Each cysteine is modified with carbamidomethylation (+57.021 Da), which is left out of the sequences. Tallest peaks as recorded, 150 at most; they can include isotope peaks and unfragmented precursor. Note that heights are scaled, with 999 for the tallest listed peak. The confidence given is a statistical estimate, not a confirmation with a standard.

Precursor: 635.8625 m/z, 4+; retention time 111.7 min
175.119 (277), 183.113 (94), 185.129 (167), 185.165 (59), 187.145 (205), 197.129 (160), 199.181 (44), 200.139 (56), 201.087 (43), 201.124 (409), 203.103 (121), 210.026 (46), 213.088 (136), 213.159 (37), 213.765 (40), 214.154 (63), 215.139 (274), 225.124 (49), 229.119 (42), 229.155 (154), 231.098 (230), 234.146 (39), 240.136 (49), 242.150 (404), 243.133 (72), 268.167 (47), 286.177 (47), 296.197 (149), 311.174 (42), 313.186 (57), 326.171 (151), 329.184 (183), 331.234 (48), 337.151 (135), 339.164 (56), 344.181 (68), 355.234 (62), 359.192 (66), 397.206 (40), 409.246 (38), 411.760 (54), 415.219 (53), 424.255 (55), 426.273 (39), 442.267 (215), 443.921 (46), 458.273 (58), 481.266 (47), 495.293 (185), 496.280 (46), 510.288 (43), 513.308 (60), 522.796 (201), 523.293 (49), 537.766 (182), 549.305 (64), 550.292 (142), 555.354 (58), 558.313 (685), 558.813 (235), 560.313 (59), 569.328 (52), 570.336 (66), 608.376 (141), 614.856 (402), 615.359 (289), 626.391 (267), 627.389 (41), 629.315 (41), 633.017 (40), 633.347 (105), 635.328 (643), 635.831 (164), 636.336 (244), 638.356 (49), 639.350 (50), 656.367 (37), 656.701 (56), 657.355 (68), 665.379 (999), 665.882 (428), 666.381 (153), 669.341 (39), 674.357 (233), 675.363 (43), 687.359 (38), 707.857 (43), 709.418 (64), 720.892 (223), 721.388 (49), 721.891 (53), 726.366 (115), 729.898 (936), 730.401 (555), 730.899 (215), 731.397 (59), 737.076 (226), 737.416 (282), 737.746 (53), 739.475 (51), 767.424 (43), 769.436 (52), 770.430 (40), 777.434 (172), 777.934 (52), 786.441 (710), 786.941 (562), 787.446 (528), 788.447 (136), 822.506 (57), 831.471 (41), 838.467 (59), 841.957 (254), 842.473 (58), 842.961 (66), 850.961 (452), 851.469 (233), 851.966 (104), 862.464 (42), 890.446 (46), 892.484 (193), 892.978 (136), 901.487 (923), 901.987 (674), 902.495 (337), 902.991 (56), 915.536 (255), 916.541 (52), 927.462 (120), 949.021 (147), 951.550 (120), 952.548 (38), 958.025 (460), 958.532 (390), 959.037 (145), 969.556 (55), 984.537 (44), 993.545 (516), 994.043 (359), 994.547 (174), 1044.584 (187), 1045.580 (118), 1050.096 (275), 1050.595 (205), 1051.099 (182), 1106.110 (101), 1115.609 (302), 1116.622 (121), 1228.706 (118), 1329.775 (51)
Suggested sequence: LSLQLALTELETLAEKLNEQKR - very strong
Theoretical neutral mass: 2539.4221 Da | Precursor mass error: -0.5 ppm | Taxon: Homo sapiens | Neutral mass: 2539.421 Da | Residues whose order the peaks leave open: L1-S2, L3-Q4, K16-L17, E19-K21
Ions assigned:
y1: 175.12
b2-H2O: 183.11
internal-LA: 185.13
internal-LT-CO: 187.15
internal-LT-H2O: 197.13
internal-AE: 201.09
b2: 201.12
internal-TE-CO: 203.10
internal-TE-H2O: 213.09
internal-LQ-CO: 214.15
internal-LT: 215.14
internal-EL-H2O: 225.12
internal-TE: 231.10
internal-LQ: 242.15
internal-EL: 243.13
internal-ALT-H2O: 268.17
internal-ALT: 286.18
b3-H2O: 296.20
internal-SLQ-H2O: 311.17
internal-QLA: 313.19
internal-LTE-H2O: 326.17
internal-SLQ: 329.18
internal-LTE: 344.18
internal-LQL: 355.23
internal-ALTE: 415.22
b4-H2O: 424.26
internal-LQLA: 426.27
b4: 442.27
y11+++: 443.92
y7++: 458.27
y8++: 522.80
y8++ iso1: 523.29
y9-H2O++: 549.31
b5: 555.35
y9++: 558.31
y9++ iso1: 558.81
y4: 560.31
b6-H2O: 608.38
y10++: 614.86
y10++ iso1: 615.36
b6: 626.39
b6 iso1: 627.39
y11-H2O++: 656.37
y11++: 665.38
y11++ iso1: 665.88
y11++ iso2: 666.38
y5: 674.36
y5 iso1: 675.36
y12-H2O++: 720.89
y12-H2O++ iso1: 721.39
y12-H2O++ iso2: 721.89
y12++: 729.90
y12++ iso1: 730.40
y12++ iso2: 730.90
y12++ iso3: 731.40
b7: 739.48
y6-H2O: 769.44
y13-H2O++: 777.43
y13-H2O++ iso1: 777.93
y13++: 786.44
y13++ iso1: 786.94
y13++ iso2: 787.45
b8-H2O: 822.51
y14-H2O++: 841.96
y14++: 850.96
y14++ iso1: 851.47
y14++ iso2: 851.97
y15-H2O++: 892.48
y15++: 901.49
y15++ iso1: 901.99
y15++ iso2: 902.50
y15++ iso3: 902.99
y7: 915.54
y7 iso1: 916.54
y16-H2O++: 949.02
b9-H2O: 951.55
b9-H2O iso1: 952.55
y16++: 958.03
y16++ iso1: 958.53
y16++ iso2: 959.04
b9: 969.56
y17-H2O++: 984.54
y17++: 993.55
y17++ iso1: 994.04
y17++ iso2: 994.55
y8: 1044.58
y8 iso1: 1045.58
y18++: 1050.10
y18++ iso1: 1050.60
y18++ iso2: 1051.10
y9: 1115.61
y10: 1228.71

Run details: The origin of the sample is Homo sapiens. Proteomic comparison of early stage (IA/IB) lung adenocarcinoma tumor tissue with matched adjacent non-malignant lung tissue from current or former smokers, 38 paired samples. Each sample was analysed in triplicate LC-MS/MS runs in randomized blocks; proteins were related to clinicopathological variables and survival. Conditions of this sample: material: lung tissue; clinical group: lung adenocarcinoma tumor; method: nanoLC-MS/MS, Q Exactive Plus, data-dependent, label-free. Proteins were subjected to digestion with trypsin. For these spectra the fragmentation method was HCD.